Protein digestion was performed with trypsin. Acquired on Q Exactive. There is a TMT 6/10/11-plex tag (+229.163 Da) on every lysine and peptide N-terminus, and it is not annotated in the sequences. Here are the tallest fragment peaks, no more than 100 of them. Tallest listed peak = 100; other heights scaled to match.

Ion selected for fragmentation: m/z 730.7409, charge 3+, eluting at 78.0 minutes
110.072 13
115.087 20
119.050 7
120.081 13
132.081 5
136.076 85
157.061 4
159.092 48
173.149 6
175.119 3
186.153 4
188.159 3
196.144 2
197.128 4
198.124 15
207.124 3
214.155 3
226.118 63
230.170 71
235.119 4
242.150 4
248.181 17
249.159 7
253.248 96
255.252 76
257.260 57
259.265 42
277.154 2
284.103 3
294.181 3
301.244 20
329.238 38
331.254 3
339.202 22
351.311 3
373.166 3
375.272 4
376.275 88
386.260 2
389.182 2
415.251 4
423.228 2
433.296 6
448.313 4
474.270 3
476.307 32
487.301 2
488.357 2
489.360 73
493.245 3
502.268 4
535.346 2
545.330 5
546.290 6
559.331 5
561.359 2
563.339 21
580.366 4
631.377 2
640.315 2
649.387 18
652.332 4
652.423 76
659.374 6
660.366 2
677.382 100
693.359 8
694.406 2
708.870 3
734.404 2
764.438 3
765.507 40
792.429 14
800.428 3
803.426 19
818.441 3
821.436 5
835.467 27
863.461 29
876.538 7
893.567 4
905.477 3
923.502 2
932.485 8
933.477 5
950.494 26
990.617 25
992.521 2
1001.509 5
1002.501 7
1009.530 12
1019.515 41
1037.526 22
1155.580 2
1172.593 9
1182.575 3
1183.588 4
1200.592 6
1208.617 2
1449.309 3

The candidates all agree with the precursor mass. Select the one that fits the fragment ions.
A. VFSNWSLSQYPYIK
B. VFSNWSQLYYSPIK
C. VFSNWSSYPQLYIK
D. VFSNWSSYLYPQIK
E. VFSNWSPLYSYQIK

VFSNWSSYPQLYIK, choice C. Matches among the b and y ions: 9 for A, 8 for B, 14 for C, 11 for D and 8 for E.

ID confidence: 99%
Assignments: 376.275: y1+; 489.360: y2+; 652.423: y3+; 765.507: y4+; 893.567: y5+; 990.617: y6+; 329.238: b1+; 476.307: b2+; 563.339: b3+; 677.382: b4+; 863.461: b5+; 950.494: b6+; 1037.526: b7+; 1200.592: b8+; 876.538: y5-NH3+; 487.301: y6-NH3++; 545.330: b3-H2O+; 659.374: b4-H2O+; 932.485: b6-H2O+; 1019.515: b7-H2O+; 1182.575: b8-H2O+; 301.244: a1+; 448.313: a2+; 535.346: a3+; 649.387: a4+; 835.467: a5+; 1009.530: a7+; 1172.593: a8+; 198.124: int. PQ-CO; 214.155: int. QL-CO; 226.118: int. PQ; 242.150: int. QL; 249.159: int. LY-CO; 277.154: int. LY; 339.202: int. PQL; 389.182: int. YPQ; 502.268: int. YPQL; 120.081: immonium F; 136.076: immonium Y; 159.092: immonium W; 230.170: whole tag; 1183.588: b8-H2O+ isotope